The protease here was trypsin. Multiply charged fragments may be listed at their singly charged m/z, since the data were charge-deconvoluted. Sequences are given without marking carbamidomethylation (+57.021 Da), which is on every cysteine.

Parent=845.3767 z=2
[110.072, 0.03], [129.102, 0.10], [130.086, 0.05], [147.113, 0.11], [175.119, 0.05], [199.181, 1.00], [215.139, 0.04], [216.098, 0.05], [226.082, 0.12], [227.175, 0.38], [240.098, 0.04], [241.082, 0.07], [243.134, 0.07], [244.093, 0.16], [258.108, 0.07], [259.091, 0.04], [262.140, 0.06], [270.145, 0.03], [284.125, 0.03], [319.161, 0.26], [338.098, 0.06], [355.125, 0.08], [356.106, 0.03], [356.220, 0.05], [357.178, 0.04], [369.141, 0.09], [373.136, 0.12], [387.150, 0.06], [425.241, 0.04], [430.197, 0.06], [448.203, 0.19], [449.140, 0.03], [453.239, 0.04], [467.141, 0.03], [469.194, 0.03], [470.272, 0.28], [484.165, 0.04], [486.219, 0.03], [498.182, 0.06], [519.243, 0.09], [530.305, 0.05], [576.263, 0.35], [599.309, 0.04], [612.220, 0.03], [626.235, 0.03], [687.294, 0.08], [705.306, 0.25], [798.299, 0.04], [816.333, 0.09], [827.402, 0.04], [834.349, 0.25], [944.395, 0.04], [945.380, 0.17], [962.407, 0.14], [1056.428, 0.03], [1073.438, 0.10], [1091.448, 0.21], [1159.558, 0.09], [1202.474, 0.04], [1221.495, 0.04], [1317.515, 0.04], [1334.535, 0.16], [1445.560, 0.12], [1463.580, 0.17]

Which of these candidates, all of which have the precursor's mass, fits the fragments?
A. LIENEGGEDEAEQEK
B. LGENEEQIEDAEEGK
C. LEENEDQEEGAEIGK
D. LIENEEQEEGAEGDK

D
b and y ions matched in the spectrum: 7 for A, 1 for B, 3 for C and 15 for D.

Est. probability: 0.99
Peak assignments: 147.113 y1; 262.140 y2; 319.161 y3; 448.203 y4; 519.243 y5; 576.263 y6; 705.306 y7; 834.349 y8; 962.407 y9; 1091.448 y10; 1334.535 y12; 1463.580 y13; 227.175 b2; 356.220 b3; 599.309 b5; 129.102 y1-H2O; 130.086 y1-NH3; 430.197 y4-H2O; 687.294 y7-H2O; 816.333 y8-H2O; 944.395 y9-H2O; 945.380 y9-NH3; 1073.438 y10-H2O; 1202.474 y11-H2O; 1317.515 y12-NH3; 1445.560 y13-H2O; 453.239 b4-NH3; 199.181 a2; 215.139 internal IE-CO; 216.098 internal EN-CO; 226.082 internal EN-H2O; 240.098 internal EQ-H2O; 241.082 internal EE-H2O; 243.134 internal IE; 244.093 internal EN; 258.108 internal EQ; 259.091 internal EE; 355.125 internal ENE-H2O; 357.178 internal IEN; 369.141 internal EEQ-H2O; 373.136 internal ENE; 387.150 internal EEQ; 486.219 internal IENE